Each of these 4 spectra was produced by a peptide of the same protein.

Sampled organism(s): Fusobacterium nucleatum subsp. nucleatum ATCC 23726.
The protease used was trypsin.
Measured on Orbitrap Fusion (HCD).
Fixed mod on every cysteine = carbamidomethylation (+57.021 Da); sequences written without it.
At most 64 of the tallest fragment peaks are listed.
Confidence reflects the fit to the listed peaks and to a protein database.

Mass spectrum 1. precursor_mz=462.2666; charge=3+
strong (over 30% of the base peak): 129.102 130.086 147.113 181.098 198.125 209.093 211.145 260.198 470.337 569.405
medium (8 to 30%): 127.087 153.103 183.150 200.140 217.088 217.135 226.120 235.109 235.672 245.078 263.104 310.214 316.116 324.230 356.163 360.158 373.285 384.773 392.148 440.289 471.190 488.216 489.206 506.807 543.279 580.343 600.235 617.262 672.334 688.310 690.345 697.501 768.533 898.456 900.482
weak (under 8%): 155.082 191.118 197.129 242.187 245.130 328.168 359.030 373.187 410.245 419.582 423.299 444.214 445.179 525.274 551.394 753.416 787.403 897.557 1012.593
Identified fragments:
147.113	y1
260.198	y2
373.285	y3
470.337	y4
235.672	y4(2+)
569.405	y5
697.501	y6
768.533	y7
384.773	y7(2+)
506.807	y9(2+)
580.343	y10(2+)
155.082	b1
226.120	b2
373.187	b3
488.216	b4
617.262	b5
129.102	y1-18
130.086	y1-17
242.187	y2-18
440.289	y8-18(2+)
209.093	b2-17
356.163	b3-17
471.190	b4-17
600.235	b5-17
127.087	a1
198.125	a2
183.150	internal PL-28
197.129	internal VP
200.140	internal AK
211.145	internal PL
235.109	internal FD-28
245.078	internal DE
263.104	internal FD
310.214	internal VPL
316.116	internal DEA
324.230	internal PLI
392.148	internal FDE
423.299	internal VPLI
444.214	internal DEAK
Putative peptide: [+26.0157]-QAFDEAKVPLIK (fairly high, 85%) or another sequence or form (very low, 15%)

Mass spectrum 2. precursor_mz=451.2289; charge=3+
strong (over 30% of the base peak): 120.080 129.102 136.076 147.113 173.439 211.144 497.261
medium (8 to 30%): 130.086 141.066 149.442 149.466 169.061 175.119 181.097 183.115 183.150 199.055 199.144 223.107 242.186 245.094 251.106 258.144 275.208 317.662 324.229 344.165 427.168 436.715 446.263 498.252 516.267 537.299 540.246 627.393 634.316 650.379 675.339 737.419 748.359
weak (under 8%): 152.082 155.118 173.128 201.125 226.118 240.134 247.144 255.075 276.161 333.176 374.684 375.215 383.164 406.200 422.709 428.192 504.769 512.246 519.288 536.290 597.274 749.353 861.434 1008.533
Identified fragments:
175.119	y1
497.261	y4
634.316	y5
317.662	y5(2+)
748.359	y6
374.684	y6(2+)
861.434	y7
504.769	y8(2+)
245.094	b2
344.165	b3
422.709	y7-17(2+)
181.097	b2-64
512.246	b9-17(2+)
120.080	imm. F
Putative peptide: PM[+15.9949]VFLNHGQHR (fairly high, 95%)

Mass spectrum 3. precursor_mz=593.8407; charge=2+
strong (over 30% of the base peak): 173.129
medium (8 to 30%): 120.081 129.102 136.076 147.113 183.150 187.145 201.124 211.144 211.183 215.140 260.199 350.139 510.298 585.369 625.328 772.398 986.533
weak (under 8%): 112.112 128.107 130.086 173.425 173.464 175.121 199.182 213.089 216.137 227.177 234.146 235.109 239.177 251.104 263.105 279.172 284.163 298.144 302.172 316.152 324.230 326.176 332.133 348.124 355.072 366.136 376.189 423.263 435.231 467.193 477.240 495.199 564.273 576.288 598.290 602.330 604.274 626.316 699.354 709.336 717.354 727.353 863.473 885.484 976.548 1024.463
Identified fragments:
147.113	y1
260.199	y2
585.369	y5
863.473	y7
976.548	y8
211.144	b2
324.230	b3
602.330	b5
129.102	y1-18
130.086	y1-17
183.150	a2
136.076	imm. Y
Putative peptide: PLLYDPDIIK (high, 98%)

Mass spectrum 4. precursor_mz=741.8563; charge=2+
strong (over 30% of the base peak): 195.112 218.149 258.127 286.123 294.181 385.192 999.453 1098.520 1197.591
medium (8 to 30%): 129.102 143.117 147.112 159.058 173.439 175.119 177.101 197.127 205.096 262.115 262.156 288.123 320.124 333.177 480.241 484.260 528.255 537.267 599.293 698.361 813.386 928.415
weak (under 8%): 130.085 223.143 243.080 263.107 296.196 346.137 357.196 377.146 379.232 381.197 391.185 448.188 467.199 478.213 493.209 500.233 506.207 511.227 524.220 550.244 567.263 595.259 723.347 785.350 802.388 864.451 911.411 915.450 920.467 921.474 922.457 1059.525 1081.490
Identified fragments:
175.119	y1
528.255	y4
599.293	y5
698.361	y6
813.386	y7
928.415	y8
999.453	y9
500.233	y9(2+)
1098.520	y10
1197.591	y11
286.123	b2
385.192	b3
484.260	b4
785.350	b7
511.227	y4-17
1081.490	y10-17
258.127	a2
357.196	a3
Putative peptide: [+26.0157]-VCVVADDVAHESR (fairly high, 85%) or another sequence or form (very low, 15%)

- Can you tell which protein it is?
  2-hydroxyglutaryl-CoA dehydratase D-component (hgdB, D5RC19).

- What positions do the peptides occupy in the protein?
  PMVFLNHGQHR (120-130), VCVVADDVAHESR (256-268), PLLYDPDIIK (296-305), QAFDEAKVPLIK (342-353).

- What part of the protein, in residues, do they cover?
  In residues: 46 of 382, or 12%.